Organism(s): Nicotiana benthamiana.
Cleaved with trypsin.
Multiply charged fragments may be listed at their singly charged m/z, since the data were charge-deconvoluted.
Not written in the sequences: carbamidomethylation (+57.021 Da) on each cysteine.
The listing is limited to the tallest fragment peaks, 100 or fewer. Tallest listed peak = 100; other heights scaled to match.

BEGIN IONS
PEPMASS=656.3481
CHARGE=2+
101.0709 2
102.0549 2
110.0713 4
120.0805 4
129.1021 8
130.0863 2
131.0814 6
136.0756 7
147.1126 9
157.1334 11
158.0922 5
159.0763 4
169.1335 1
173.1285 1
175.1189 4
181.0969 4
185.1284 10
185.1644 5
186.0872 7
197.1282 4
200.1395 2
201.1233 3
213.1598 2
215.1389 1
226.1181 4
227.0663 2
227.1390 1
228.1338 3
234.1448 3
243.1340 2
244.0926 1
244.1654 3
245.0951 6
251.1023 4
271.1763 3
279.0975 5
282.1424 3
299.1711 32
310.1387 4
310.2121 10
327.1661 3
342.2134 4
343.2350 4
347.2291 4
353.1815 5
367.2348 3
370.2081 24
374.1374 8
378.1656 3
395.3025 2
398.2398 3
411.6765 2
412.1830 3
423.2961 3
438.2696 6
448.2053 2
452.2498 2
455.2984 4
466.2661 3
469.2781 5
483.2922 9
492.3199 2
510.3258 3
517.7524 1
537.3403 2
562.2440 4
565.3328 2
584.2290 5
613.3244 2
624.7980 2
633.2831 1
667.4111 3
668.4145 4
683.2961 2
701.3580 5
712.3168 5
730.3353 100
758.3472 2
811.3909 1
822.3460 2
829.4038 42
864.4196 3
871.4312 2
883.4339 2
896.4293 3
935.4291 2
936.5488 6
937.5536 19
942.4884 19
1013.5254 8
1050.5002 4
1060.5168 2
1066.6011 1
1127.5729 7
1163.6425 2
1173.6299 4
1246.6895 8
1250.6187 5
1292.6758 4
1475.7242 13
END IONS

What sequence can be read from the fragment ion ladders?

The precursor, m/z 656.3481 with charge state 2+, has neutral mass 1310.682 Da.

With water plus a proton (19.018) as the starting point, the y ladder from the C-terminus reads:
y1 147.1126: +128.0948 = K
y? 448.2053: +301.0927 = a mass that would fit D + W
y? 562.2440: +114.0387 = N
y? 633.2831: +71.0391 = A
y? 730.3353: +97.0522 = P
y? 829.4038: +99.0685 = V
y? 942.4884: +113.0846 = L/I
y? 1013.5254: +71.0370 = A
y? 1127.5729: +114.0475 = N
Delta (MH+ - last y): 184.12 = a mass that would fit A + L/I

Take a proton (1.007) as the start and read the b series from the N-terminus:
b2 185.1284: +184.1211 = a mass that would fit A + L/I
b3 299.1711: +114.0427 = N
b4 370.2081: +71.0370 = A
b5 483.2922: +113.0841 = L/I

What the steps support is <184.1211>NALVPAN<301.0927>K; they leave the rest open. Mass does not tell L from I, so L stands for either.

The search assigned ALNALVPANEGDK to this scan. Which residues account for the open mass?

AL accounts for the 184.1211 gap (calc. 184.121).
EGD accounts for the 301.0927 gap (calc. 301.091).
Calculated mass 1310.683 Da; observed 1310.682 Da.

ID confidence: 99%
Labelled peaks: 147.1126 [y1+]; 448.2053 [y4+]; 562.2440 [y5+]; 633.2831 [y6+]; 730.3353 [y7+]; 829.4038 [y8+]; 942.4884 [y9+]; 1013.5254 [y10+]; 1127.5729 [y11+]; 185.1284 [b2+]; 299.1711 [b3+]; 370.2081 [b4+]; 483.2922 [b5+]; 129.1021 [y1-H2O+]; 130.0863 [y1-NH3+]; 811.3909 [y8-H2O+]; 282.1424 [b3-NH3+]; 353.1815 [b4-NH3+]; 466.2661 [b5-NH3+]; 565.3328 [b6-NH3+]; 157.1334 [a2+]; 271.1763 [a3+]; 342.2134 [a4+]; 455.2984 [a5+]; 158.0922 [NA-CO internal]; 169.1335 [VP-CO internal]; 185.1644 [LV-CO internal]; 186.0872 [NA internal]; 197.1282 [VP internal]; 200.1395 [LN-CO internal]; 213.1598 [LV internal]; 228.1338 [LN internal]; 244.0926 [NE internal]; 310.2121 [LVP internal]; 398.2398 [NALV internal]; 412.1830 [PANE internal]; 584.2290 [PANEGD internal]; 102.0549 [E immonium]